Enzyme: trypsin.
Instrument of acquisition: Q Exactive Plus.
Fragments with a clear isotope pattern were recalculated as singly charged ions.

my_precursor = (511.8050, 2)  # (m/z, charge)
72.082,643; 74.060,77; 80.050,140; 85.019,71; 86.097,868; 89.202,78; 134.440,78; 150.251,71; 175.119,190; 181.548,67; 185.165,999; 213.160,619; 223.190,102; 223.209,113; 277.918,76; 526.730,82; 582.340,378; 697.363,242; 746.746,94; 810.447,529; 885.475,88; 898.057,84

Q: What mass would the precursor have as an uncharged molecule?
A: With 1.00728 as the proton mass, (m/z − 1.00728) × 2 = 1021.595 Da.

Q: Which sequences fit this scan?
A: VLLDFFIR
Certainty: 0.99

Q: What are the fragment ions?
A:
72.082,immonium V
86.097,immonium L/I
175.119,y1
185.165,a2
213.160,b2
582.340,y4
697.363,y5
810.447,y6

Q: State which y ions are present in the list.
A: y1, y4, y5 and y6.

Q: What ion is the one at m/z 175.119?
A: m/z 175.119, ion y1, the last residue (R), charge 1+.

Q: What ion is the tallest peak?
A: The signal at m/z 185.165 is annotated a2: the first 2 residues (VL), charge 1+, minus CO.

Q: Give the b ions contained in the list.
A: b2.